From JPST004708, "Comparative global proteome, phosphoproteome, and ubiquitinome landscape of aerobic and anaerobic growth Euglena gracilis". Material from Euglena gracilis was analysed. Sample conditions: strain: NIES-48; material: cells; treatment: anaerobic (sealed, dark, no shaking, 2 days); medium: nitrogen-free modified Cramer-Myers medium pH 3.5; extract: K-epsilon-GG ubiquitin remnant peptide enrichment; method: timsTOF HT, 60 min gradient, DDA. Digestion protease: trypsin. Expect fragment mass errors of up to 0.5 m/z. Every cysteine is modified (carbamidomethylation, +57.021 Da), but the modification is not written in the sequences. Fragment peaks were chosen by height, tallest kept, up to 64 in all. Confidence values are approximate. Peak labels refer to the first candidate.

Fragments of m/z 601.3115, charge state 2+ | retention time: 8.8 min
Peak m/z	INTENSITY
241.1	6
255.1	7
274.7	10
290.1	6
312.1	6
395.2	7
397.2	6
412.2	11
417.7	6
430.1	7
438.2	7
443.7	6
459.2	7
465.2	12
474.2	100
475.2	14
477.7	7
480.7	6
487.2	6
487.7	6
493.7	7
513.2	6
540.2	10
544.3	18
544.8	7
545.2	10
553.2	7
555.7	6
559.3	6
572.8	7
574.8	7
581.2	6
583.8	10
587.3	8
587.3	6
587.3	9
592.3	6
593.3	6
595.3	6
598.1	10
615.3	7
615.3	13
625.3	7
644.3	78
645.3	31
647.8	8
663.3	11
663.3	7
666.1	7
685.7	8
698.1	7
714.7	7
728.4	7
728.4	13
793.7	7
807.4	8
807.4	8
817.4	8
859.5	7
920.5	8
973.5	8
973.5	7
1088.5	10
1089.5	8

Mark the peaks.
  290.1 y2+
  443.7 y7++
  474.2 y4+
  475.2 y4+ isotope
  487.2 y8++
  540.2 b4-H2O+
  544.8 y9++
  587.3 y5+
  615.3 b5+
  644.3 y6+
  645.3 y6+ isotope
  728.4 b6+
  807.4 b7-H2O+
  973.5 y8+
  1088.5 y9+
  1089.5 y9+ isotope

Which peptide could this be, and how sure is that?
{"IDSK(gg)GLPSDR": "almost certain, 99%"}

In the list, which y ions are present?
y2, y4, y5, y6, y7, y8 and y9.

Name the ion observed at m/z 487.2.
Ion: y8++. m/z: 487.2. Corresponds to the last 8 residues (SKGLPSDR), charge 2+.

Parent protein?
Fructose-bisphosphate aldolase (alp, Q42728), residues 291 to 300.

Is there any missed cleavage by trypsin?
No site was missed.